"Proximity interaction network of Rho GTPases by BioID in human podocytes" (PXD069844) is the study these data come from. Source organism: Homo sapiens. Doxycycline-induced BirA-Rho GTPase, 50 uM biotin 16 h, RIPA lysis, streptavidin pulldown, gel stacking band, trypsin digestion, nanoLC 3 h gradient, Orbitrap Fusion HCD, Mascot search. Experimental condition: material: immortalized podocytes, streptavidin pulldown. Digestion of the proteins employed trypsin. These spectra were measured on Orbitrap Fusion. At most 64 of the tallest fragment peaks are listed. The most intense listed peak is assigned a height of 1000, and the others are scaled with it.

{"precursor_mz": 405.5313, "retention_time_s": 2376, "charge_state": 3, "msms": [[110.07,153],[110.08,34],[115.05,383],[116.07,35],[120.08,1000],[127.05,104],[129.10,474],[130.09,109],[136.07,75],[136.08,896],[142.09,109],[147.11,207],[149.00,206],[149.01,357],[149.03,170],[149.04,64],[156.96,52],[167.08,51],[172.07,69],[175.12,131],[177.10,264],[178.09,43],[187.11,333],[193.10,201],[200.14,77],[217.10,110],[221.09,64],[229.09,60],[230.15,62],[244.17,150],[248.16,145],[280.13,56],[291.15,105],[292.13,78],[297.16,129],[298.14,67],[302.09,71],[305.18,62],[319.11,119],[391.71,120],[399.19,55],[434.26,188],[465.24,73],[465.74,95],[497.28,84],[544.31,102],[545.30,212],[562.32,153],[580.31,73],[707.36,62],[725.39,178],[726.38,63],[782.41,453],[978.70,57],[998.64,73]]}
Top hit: GGGGGFGYQK(+58.01)TK (prob. 0.75)
Neutral mass: 1213.572 Da
Assigned peaks: Imm-F 120.08, Imm-Y 136.08, y1-H2O 129.10, y6 782.41, b2 115.05, y4-NH3 545.30, y1 147.11, internal GY-CO 193.10, y3 434.26, y5 725.39, y4 562.32, y2 248.16, y6²⁺ 391.71, y1-NH3 130.09, y4-H2O 544.31, internal YQ 292.13, y7²⁺ 465.24, b3 172.07, internal GY 221.09, y2-H2O 230.15, b4 229.09, y2-NH3²⁺ 116.07